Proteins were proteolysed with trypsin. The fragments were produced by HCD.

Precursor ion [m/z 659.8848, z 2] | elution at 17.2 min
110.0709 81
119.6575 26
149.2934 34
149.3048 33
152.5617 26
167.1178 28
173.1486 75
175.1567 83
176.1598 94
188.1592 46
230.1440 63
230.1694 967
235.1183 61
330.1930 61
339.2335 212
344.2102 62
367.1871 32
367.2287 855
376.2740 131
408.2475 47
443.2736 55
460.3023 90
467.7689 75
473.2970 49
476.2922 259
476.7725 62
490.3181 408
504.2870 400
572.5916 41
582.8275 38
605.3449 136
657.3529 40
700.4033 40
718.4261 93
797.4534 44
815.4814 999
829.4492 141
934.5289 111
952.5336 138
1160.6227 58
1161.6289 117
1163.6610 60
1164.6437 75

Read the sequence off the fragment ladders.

A neutral mass of 1317.755 Da follows from the precursor at m/z 659.8848 with charge 2+.

y series, read from the C-terminus, beginning at water plus a proton (19.018):
y1 376.2740: +357.2562 = K(+229.16)
y2 490.3181: +114.0441 = N
y3 605.3449: +115.0268 = D
y4 718.4261: +113.0812 = L/I
y5 815.4814: +97.0553 = P
y6 952.5336: +137.0522 = H
Remaining mass between the last y ion and MH+: 366.23 = H with the terminal +229.16

Start at 1.007 (a proton) and follow the b series from the N-terminus:
b1 367.2287: +366.2214 = H with the terminal +229.16
b2 504.2870: +137.0583 = H
b ion 829.4492: +325.1622 = residues left unassigned
Mass difference, last b ion to MH+ minus H2O: 471.30 = a gap (could be K(+229.16) + N, in either order)

Matched peptide: (tmt)-HHPLDNK(tmt). Calculated mass: 1317.756 Da. The mass differences alone cannot distinguish L from I.

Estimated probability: 99%
Fragment annotation:
m/z 376.2740: y1
m/z 490.3181: y2
m/z 605.3449: y3
m/z 718.4261: y4
m/z 815.4814: y5
m/z 408.2475: y5(2+)
m/z 952.5336: y6
m/z 476.7725: y6(2+)
m/z 367.2287: b1
m/z 504.2870: b2
m/z 829.4492: b5
m/z 934.5289: y6-H2O
m/z 467.7689: y6-H2O(2+)
m/z 339.2335: a1
m/z 476.2922: a2
m/z 235.1183: int. HP
m/z 110.0709: imm H
m/z 230.1694: tag ion